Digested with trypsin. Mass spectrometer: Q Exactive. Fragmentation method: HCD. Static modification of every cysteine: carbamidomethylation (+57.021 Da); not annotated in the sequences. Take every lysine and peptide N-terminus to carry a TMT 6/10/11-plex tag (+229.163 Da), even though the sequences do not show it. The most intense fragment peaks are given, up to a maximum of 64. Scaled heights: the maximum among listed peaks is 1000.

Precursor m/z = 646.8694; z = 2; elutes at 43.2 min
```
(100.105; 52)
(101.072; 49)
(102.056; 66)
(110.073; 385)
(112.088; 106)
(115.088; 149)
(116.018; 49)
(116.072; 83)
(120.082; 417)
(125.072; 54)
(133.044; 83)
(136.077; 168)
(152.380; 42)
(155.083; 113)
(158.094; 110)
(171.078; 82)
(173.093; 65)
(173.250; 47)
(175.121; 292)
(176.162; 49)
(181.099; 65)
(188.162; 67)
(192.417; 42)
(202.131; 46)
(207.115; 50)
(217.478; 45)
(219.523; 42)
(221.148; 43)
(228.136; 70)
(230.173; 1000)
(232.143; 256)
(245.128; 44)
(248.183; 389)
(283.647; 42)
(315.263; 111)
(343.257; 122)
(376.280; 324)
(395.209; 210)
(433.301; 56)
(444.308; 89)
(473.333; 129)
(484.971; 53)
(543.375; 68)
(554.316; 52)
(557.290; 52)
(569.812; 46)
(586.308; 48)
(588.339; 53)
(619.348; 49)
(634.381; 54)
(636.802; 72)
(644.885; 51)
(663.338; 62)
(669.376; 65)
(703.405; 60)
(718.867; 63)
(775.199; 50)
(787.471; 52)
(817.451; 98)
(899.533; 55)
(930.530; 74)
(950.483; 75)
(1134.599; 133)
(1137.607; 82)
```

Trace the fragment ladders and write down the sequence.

The precursor's neutral mass is 1291.724 Da, given m/z 646.8694 and charge 2+.

Series: b; read from: N-terminus; start: a proton (1.007):
b1 343.257: +342.250 = L/I with the terminal +229.16
b2 444.308: +101.051 = T
b3 543.375: +99.067 = V
b4 703.405: +160.030 = C(+57.02)
b5 817.451: +114.046 = N
b6 930.530: +113.079 = L/I
Step from the last b ion to MH+ less water: 344.19 = an unassigned stretch

Together the steps give LTVCNL[gap 344.19], with each open stretch written as its mass. Read L as L or I.

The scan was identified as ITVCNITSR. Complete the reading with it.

The gap of 344.19 is TSR, calculated 344.181.
The peptide's calculated mass is 1291.712 Da.

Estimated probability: 0.99
Peak annotations: imm R-NH3 at 112.088, imm C(cam) at 133.044, y(1)-NH3 at 158.094, y(1) at 175.121, intact tag at 230.173, y(2)-NH3 at 245.128, a(1) at 315.263, b(1) at 343.257, b(2) at 444.308, b(3) at 543.375, b(4) at 703.405, b(5) at 817.451, b(6) at 930.530, y(8) at 950.483